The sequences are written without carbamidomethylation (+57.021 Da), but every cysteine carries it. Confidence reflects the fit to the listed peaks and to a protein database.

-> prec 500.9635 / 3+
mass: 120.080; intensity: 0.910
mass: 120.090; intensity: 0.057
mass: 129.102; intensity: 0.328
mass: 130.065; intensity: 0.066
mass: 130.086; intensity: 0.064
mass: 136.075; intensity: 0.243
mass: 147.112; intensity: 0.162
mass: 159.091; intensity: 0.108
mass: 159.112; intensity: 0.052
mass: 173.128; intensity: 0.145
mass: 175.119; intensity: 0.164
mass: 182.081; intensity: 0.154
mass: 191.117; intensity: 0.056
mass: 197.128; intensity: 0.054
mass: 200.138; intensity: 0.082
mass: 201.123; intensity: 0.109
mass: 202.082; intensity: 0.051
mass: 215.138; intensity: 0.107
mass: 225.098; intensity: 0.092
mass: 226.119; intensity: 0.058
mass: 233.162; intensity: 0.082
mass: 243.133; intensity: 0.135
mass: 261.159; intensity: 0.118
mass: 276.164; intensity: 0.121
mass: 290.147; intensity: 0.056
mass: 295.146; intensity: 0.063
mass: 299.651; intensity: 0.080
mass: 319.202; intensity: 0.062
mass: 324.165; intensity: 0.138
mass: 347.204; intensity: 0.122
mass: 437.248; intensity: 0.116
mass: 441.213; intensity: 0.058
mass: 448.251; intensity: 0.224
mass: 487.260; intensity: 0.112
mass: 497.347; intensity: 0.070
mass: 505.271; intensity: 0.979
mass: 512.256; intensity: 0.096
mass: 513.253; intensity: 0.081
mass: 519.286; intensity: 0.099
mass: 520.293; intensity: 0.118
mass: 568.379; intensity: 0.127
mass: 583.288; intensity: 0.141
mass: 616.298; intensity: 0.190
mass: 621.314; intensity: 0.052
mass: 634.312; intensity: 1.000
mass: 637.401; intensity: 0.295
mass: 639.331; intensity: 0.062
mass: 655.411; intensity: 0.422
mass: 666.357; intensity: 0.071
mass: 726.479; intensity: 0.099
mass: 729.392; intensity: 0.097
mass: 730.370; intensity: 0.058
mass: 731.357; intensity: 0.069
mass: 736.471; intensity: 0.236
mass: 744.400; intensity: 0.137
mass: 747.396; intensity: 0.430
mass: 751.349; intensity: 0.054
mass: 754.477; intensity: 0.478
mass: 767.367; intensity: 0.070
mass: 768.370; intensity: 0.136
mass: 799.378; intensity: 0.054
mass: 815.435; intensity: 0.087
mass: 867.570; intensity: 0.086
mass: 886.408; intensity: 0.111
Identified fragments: y1 +R (175.119), y2 +T (276.164), y3 +A (347.204), y4 +T (448.251), y5 +G (505.271), y6 +E (634.312), y7 +L (747.396), b5 (497.347), b6 +A (568.379), b7 +S (655.411), b8 +V (754.477), b9 +L (867.570), y5-H2O (487.260), y6-H2O (616.298), y7-H2O (729.392), y7-NH3 (730.370), b7-H2O (637.401), b7-H2O++ (319.202), b8-H2O (736.471), a8 (726.479), internal-LE-CO (215.138), internal-LE (243.133)
Match: KLALAASVLEGTATR
Estimated probability: 0.99
Mods: none
Calculated monoisotopic mass: 1499.8671 Da
Intensity explained: 53%
Bond coverage: 10 of 14
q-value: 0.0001
Protein's organism: Caenorhabditis elegans
Precursor neutral mass: 1499.869 Da
Order not fixed by the main ion series: K1-A5

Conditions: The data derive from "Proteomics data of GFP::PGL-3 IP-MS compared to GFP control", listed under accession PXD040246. This sample is of Caenorhabditis elegans origin. Proteins were digested with trypsin. The measurements used Orbitrap Exploris 480 as the mass spectrometer and HCD for fragmentation.